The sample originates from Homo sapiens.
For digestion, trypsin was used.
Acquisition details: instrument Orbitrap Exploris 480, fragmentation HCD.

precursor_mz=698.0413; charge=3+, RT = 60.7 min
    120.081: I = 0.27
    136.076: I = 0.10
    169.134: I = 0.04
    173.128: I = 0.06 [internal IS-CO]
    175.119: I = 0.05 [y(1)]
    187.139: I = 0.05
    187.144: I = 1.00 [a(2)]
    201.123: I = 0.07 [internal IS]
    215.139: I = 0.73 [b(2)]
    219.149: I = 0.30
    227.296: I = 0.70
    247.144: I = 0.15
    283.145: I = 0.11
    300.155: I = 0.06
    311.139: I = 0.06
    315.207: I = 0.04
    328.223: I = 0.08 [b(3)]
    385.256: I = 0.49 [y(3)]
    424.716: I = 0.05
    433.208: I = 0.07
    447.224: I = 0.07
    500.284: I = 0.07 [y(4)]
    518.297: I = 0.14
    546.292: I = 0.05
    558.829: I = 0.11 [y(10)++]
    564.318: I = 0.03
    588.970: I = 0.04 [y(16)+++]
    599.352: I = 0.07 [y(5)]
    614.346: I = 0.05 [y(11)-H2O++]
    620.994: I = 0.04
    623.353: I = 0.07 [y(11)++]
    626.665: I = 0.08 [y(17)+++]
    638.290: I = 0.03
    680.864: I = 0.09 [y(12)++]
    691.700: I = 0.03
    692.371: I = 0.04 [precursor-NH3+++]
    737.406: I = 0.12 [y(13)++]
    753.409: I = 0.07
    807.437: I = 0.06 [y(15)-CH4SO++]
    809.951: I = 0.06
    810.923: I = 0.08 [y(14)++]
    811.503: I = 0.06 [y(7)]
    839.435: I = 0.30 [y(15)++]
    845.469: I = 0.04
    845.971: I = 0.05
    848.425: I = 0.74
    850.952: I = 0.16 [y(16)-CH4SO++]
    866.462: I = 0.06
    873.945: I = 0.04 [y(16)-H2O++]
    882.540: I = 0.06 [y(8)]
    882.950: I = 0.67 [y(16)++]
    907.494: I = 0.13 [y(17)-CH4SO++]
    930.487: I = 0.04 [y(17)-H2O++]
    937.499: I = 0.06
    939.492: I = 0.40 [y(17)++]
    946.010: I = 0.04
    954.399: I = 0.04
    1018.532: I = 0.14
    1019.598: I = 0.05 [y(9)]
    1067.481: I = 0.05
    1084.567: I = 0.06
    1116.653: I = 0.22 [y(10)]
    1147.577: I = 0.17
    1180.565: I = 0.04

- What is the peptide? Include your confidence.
  TLISGM[+15.9949]IDEPHAIVVDPLR (almost certain)